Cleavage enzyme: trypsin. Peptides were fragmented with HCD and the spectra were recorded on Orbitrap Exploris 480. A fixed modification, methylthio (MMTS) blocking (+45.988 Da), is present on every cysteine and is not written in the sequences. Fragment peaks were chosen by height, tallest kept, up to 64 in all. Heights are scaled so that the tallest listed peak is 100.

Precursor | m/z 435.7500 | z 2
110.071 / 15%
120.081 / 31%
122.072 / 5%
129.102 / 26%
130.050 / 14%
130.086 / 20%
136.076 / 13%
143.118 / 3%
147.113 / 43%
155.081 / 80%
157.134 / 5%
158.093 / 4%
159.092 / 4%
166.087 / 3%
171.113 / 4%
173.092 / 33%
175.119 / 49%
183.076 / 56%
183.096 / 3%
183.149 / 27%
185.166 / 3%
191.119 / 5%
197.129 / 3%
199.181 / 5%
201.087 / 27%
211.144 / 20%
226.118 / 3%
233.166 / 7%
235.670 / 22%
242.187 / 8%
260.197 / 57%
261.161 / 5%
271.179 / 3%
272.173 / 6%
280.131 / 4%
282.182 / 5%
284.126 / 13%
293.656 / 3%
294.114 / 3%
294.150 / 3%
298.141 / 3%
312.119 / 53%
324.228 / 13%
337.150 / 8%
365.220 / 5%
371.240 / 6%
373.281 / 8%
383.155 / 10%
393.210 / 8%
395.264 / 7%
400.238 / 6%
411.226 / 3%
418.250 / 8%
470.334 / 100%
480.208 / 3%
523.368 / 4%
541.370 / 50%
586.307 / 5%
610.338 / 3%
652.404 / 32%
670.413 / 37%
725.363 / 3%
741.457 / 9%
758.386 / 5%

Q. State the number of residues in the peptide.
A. Peptide length = 8 residues.

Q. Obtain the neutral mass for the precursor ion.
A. 869.485 Da, obtained as 2 × (m/z − 1.00728).

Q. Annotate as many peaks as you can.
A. 147.113 [y1] | 260.197 [y2] | 373.281 [y3] | 470.334 [y4] | 235.670 [y4++] | 541.370 [y5] | 670.413 [y6] | 741.457 [y7] | 201.087 [b2] | 129.102 [y1-H2O] | 130.086 [y1-NH3] | 242.187 [y2-H2O] | 652.404 [y6-H2O] | 183.076 [b2-H2O] | 312.119 [b3-H2O] | 383.155 [b4-H2O] | 480.208 [b5-H2O] | 173.092 [a2] | 183.149 [int. PI-CO] | 211.144 [int. PI] | 280.131 [int. EAP-H2O] | 282.182 [int. API] | 298.141 [int. EAP] | 324.228 [int. PIL] | 395.264 [int. APIL] | 411.226 [int. EAPI]

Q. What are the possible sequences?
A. EAEAPILK - very strong

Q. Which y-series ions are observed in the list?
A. y1, y2, y3, y4, y5, y6 and y7.

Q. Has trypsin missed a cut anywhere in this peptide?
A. Zero missed sites.